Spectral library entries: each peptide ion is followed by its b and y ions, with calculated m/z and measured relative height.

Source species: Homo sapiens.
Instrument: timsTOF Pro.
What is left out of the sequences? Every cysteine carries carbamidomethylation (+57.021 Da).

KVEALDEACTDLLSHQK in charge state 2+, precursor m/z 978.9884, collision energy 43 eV
412.230 [93][y3] 428.250 [60][b4]
499.262 [76][y4] 656.361 [27][b6]
725.430 [96][y6] 785.404 [60][b7]
840.457 [24][y7] 1172.573 [100][y10]
1345.630 [24][b12]

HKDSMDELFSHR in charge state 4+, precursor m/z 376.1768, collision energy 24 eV
266.161 [18][b2] 312.178 [45][y2]
357.647 [91][b6++] 399.210 [100][y3]
468.220 [15][b4] 546.278 [75][y4]
552.245 [6][b9++] 599.261 [7][b5]
659.362 [42][y5] 788.405 [6][y6]
843.330 [35][b7] 903.432 [16][y7]
956.414 [35][b8]

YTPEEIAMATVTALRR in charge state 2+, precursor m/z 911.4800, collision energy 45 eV
265.118 [31][b2] 331.220 [14][y2]
444.304 [31][y3] 616.389 [23][y5]
620.256 [91][b5] 733.340 [51][b6]
804.377 [100][b7] 816.505 [51][y7]
887.542 [66][y8] 1107.503 [41][b10]
1206.571 [14][b11]

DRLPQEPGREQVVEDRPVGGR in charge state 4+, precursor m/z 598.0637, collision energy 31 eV
272.135 [9][b2] 289.162 [59][y3]
321.196 [79][y6++] 378.709 [42][y7++]
385.219 [55][b3] 388.230 [35][y4]
443.230 [37][y8++] 485.283 [50][y5]
525.278 [32][b9++] 542.299 [68][y10++]
589.799 [44][b10++] 606.328 [45][y11++]
610.331 [27][b5] 653.829 [29][b11++]
670.849 [34][y12++] 703.363 [32][b12++]
739.373 [84][b6] 752.897 [36][b13++]
777.411 [51][y14++] 817.418 [34][b14++]
874.932 [100][b15++] 893.448 [6][b8]
1059.556 [26][y19++]

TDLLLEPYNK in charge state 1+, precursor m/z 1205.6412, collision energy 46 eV
330.166 [85][b3] 521.272 [61][y4]
556.334 [43][b5] 685.377 [57][b6]
763.398 [100][y6]

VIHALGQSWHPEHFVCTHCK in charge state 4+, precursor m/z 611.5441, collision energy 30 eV
307.143 [38][y2] 350.219 [100][b3]
421.256 [90][b4] 544.742 [40][y8++]
545.250 [66][y4] 591.361 [56][b6]
657.790 [16][y10++] 705.281 [57][y5]
746.876 [66][b13++] 804.349 [66][y6]
820.410 [18][b14++] 862.875 [49][y13++]
951.418 [54][y7] 992.531 [40][b9]
1011.957 [37][y16++] 1314.572 [34][y10]

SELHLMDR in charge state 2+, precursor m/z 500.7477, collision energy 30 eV
217.082 [4][b2] 290.146 [19][y2]
330.166 [4][b3] 421.186 [35][y3]
467.225 [29][b4] 534.270 [100][y4]
580.309 [10][b5] 671.329 [46][y5]
784.413 [28][y6] 826.376 [4][b7]

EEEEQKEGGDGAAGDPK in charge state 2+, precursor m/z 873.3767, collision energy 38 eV
244.166 [59][y2] 388.135 [20][b3]
487.251 [39][y5] 558.288 [52][y6]
844.380 [45][y10] 973.422 [98][y11]
1131.444 [100][b10] 1229.576 [86][y13]
1259.502 [80][b12] 1502.588 [41][b15]

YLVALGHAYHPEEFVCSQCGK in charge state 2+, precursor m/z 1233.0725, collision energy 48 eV
364.165 [69][y3] 376.223 [26][b3]
492.223 [71][y4] 560.344 [55][b5]
579.255 [80][y5] 739.286 [48][y6]
754.425 [49][b7] 825.462 [100][b8]
838.355 [38][y7] 1125.584 [12][b10]
1340.561 [54][y11] 1640.683 [13][y13]

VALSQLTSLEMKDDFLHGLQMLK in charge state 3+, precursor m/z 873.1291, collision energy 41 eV
260.197 [43][y2] 371.229 [22][b4]
413.734 [53][y7++] 499.287 [35][b5]
519.296 [18][y4] 543.810 [34][y9++]
601.324 [100][y10++] 826.460 [22][y7]
852.926 [49][y14++] 952.984 [10][y16++]
1003.508 [57][y17++] 1060.050 [40][y18++]
1114.075 [30][b20++] 1167.595 [22][y20++]
1224.137 [38][y21++]

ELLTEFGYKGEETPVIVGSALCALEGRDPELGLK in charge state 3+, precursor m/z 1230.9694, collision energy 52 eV
260.197 [13][y2] 317.218 [60][y3]
356.218 [22][b3] 430.302 [27][y4]
457.266 [6][b4] 492.777 [34][y9++]
586.308 [26][b5] 613.841 [43][y11++]
649.359 [29][y12++] 656.398 [100][y6]
733.377 [13][b6] 749.359 [7][b13++]
771.425 [15][y7] 790.398 [8][b7]
821.435 [30][y15++] 847.420 [24][b15++]
893.462 [37][y17++] 903.962 [32][b16++]
927.526 [6][y8] 942.996 [38][y18++]
953.461 [7][b8] 953.496 [19][b17++]
982.007 [39][b18++] 984.547 [12][y9]
999.538 [37][y19++] 1061.041 [23][b20++]
1113.590 [15][y10] 1138.578 [16][b10]
1212.644 [15][y23++] 1226.674 [27][y11]
1233.117 [16][b23++] 1267.620 [15][b11]
1297.711 [7][y12] 1305.676 [7][y25++]
1369.723 [42][y26++] 1382.691 [18][b26++]
1497.711 [26][b13] 1518.255 [40][b28++]